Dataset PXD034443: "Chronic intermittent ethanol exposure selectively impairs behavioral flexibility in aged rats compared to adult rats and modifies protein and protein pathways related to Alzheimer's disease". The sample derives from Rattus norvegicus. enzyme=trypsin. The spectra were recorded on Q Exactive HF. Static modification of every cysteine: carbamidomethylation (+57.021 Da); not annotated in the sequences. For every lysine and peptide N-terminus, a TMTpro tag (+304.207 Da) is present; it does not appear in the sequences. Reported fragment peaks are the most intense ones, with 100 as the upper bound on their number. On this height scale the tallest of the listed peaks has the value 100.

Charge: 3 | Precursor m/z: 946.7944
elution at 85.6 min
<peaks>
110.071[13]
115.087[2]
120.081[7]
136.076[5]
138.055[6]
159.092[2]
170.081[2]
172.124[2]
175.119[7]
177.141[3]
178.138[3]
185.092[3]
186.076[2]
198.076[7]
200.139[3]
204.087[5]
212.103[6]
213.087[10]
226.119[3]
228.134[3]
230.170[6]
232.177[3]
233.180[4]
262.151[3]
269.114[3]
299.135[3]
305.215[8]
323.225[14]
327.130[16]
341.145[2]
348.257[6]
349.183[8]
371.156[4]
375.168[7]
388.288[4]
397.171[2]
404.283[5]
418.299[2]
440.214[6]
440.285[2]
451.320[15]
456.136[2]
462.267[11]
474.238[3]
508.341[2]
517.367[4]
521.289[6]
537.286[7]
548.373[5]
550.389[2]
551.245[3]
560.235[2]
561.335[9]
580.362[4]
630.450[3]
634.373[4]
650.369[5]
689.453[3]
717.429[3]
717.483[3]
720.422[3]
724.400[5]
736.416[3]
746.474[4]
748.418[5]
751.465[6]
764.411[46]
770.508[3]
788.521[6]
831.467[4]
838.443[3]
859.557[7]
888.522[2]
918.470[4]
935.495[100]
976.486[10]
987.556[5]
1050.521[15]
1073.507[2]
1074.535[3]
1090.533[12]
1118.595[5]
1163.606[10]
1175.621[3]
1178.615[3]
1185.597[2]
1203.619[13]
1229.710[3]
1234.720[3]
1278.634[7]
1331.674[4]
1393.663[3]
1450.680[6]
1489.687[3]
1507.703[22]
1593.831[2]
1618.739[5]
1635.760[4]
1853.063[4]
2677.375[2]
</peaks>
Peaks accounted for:
175.119 y1
262.151 y2
349.183 y3
462.267 y4
561.335 y5
724.400 y6
838.443 y7
935.495 y8
1050.521 y9
1163.606 y10
1278.634 y11
1393.663 y12
1450.680 y13
1507.703 y14
1635.760 y15
521.289 b2
634.373 b3
748.418 b4
976.486 b6
1090.533 b7
1203.619 b8
1331.674 b9
918.470 y8-NH3
1489.687 y14-H2O
1618.739 y15-NH3
1073.507 b7-NH3
1185.597 b8-H2O
720.422 a4
1175.621 a8
185.092 internal DP-CO
200.139 internal LN-CO
212.103 internal PN
213.087 internal DP
228.134 internal LN
327.130 internal DPN
375.168 internal PNY
440.214 internal LDPN
474.238 internal PNYV
136.076 imm. Y
305.215 whole tag
Assignment: TDLNP(ox)DNLQGGDDLDPNYVLSSR
Match confidence: doubtful
Precursor neutral mass: 2837.361 Da